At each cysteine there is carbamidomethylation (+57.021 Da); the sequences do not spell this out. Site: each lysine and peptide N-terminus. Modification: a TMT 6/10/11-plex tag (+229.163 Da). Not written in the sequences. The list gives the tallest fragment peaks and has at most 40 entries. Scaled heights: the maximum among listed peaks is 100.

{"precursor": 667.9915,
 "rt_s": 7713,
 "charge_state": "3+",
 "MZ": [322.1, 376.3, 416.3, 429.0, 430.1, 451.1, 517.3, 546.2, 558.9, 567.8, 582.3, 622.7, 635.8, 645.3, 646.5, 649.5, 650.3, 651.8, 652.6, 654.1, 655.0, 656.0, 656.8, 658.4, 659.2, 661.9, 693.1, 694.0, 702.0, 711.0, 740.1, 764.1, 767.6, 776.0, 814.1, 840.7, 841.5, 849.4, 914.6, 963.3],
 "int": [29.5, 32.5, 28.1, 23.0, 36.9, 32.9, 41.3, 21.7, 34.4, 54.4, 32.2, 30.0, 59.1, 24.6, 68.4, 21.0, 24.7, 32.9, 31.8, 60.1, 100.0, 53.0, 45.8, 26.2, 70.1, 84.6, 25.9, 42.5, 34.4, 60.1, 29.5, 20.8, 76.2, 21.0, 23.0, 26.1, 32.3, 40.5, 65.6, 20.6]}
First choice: DNSMTAIATQASMEFR
Reliability: 90%
Modifications: only the fixed ones; Chemical formula: C80[13C]4H137N22[15N]O29S2; Monoisotopic mass: 2000.9499 Da; Mass error: +1.4 ppm; Share of listed intensity explained: 43%; Cleavages seen: 9 of 15; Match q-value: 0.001
Ions assigned:
| m/z | ion |
|---|---|
| 322.1 | y2 |
| 451.1 | y3 |
| 582.3 | y4 |
| 740.1 | y6 |
| 546.2 | b3 |
| 849.4 | b6 |
| 517.3 | b8^2 |
| 567.8 | b9^2 |
| 711.0 | b12^2 |
| 840.7 | b14^2 |
| 914.6 | b15^2 |
| 558.9 | b9-H2O^2 |
| 658.4 | b11-H2O^2 |
| 702.0 | b12-H2O^2 |
| 767.6 | b13-H2O^2 |
| 661.9 | precursor-H2O^3 |

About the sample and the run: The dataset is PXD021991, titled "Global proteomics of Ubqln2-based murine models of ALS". Organisms in this study: Homo sapiens and Mus musculus. The sample: material: hippocampus; tmt channels: Ubqln2 knockout and wild type littermates mixed; method: TMT10-plex SPS-MS3, Orbitrap Fusion; fraction: 3. Digest: trypsin. Fragmentation type: CID. Fragment m/z values are accurate only to about 0.5.